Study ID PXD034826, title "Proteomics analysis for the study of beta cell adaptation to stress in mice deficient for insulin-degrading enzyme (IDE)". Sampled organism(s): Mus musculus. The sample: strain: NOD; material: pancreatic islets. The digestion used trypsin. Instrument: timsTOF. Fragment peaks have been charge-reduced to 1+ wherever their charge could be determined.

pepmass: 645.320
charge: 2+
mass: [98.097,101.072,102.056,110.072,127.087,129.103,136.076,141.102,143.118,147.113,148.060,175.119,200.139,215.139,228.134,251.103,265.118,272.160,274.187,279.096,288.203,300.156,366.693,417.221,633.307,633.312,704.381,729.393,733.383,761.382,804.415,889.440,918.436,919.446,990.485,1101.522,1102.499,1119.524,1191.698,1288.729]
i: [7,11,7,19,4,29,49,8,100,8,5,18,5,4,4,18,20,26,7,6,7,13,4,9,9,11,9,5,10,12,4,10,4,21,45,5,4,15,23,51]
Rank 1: (+57.02)-IETQTQEEVR
Est. probability: 70%
Fragment matches: immonium Q (101.07) | immonium E (102.06) | a(1) (143.12) | y(1) (175.12) | a(2) (272.16) | y(2) (274.19) | b(2) (300.16) | y(6) (761.38) | y(7) (889.44) | y(8) (990.49) | y(9)-18 (1101.52) | y(9)-17 (1102.50) | y(9) (1119.52)